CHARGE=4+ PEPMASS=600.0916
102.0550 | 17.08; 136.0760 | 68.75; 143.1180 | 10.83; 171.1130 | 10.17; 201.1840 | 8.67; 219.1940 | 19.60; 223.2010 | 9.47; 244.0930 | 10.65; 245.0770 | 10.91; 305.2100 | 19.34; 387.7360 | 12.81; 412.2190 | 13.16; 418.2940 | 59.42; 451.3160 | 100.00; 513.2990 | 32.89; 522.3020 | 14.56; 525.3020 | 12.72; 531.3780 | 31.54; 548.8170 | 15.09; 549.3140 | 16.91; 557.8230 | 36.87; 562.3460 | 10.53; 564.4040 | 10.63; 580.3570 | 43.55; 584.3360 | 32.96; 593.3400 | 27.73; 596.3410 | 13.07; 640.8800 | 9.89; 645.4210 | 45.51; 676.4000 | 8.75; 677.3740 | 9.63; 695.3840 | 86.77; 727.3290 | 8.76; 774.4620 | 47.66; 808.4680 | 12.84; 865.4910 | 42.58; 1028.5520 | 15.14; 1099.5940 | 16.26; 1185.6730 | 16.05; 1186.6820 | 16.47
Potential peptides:
1) [iTRAQ8plex]-IINEPTAAAIAYGLDQ[Deamidated]K[iTRAQ8plex] (0.99)
Modified residues: an iTRAQ 8-plex tag on the N-terminus, deamidation on Q16 and an iTRAQ 8-plex tag on K17 | Mass error: -1.6 ppm | Bonds covered: 12 of 16 | Protein's organism: Phaeodactylum tricornutum | Precursor neutral mass: 2396.337 Da | Residues the ladder does not order: P5-A9
What each peak is: 102.0550 imm E | 136.0760 imm Y | 143.1180 internal-GL-CO | 171.1130 internal-GL | 244.0930 internal-NE | 245.0770 internal-DQ[Deamidated] | 305.2100 intact tag | 412.2190 internal-PTAAA | 418.2940 b_1 | 451.3160 y_1 | 525.3020 internal-PTAAAI | 531.3780 b_2 | 562.3460 y_2-H2O | 580.3570 y_2 | 645.4210 b_3 | 677.3740 y_3-H2O | 695.3840 y_3 | 774.4620 b_4 | 808.4680 y_4 | 865.4910 y_5 | 1028.5520 y_6 | 1099.5940 y_7 | 1185.6730 b_9 | 1186.6820 b_9 iso1

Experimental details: Material from Phaeodactylum tricornutum was analysed. The digestion used trypsin. Instrument | LTQ Orbitrap Velos.